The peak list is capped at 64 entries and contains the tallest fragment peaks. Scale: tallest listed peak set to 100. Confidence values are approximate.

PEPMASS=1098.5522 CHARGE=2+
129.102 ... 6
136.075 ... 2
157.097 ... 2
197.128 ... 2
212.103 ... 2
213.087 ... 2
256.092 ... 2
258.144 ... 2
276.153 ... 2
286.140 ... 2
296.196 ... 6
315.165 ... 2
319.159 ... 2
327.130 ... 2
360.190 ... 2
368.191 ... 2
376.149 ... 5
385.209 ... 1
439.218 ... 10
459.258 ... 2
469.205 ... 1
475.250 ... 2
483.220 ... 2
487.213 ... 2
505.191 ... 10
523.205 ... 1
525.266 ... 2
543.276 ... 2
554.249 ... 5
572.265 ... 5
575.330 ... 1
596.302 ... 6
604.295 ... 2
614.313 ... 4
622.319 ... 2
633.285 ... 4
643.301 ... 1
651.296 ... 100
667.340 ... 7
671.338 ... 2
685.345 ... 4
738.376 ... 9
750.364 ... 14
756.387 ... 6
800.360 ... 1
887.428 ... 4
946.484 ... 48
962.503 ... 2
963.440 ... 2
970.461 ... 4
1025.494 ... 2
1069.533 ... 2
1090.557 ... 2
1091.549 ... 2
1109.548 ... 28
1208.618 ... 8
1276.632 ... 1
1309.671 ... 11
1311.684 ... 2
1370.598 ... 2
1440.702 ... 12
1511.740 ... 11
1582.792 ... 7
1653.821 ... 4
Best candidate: GVLN[Deamidated]GTAAAMTVYPVVPDYEK, very high, 98%
Precursor error: +3.6 ppm
Bond coverage: 15 of 20
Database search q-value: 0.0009
Assigned peaks: 129.10 = a(2) | 136.08 = Y immonium | 157.10 = b(2) | 197.13 = internal PV | 213.09 = internal PD | 258.14 = y(2)-H2O | 276.15 = y(2) | 286.14 = internal LN[Deamidated]G | 296.20 = internal PVV | 315.17 = internal TAAA | 360.19 = internal VYP | 376.15 = internal PDY | 385.21 = b(4) | 439.22 = y(3) | 459.26 = internal VYPV | 505.19 = internal PDYE | 525.27 = b(6)-H2O | 543.28 = b(6) | 554.25 = y(4) | 596.30 = b(7)-H2O | 614.31 = b(7) | 633.29 = y(5)-H2O | 651.30 = y(5) | 667.34 = b(8)-H2O | 671.34 = internal PVVPDY | 685.35 = b(8) | 738.38 = b(9)-H2O | 750.36 = y(6) | 756.39 = b(9) | 887.43 = b(10) | 946.48 = y(8) | 970.46 = b(11)-H2O | 1069.53 = b(12)-H2O | 1091.55 = y(9)-H2O | 1109.55 = y(9) | 1208.62 = y(10) | 1309.67 = y(11) | 1440.70 = y(12) | 1511.74 = y(13) | 1582.79 = y(14) | 1653.82 = y(15)

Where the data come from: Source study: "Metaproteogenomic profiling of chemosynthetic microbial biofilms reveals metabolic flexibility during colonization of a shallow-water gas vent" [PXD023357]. Proteins extracted in Laemmli buffer with DTT, sonication, 95 °C, then urea; SDS-PAGE in-gel tryptic digest; label-free nanoLC-MS/MS on C18 with Q Exactive HF, data-dependent top-20 HCD; X!Tandem search against metagenomes. For digestion, trypsin was used.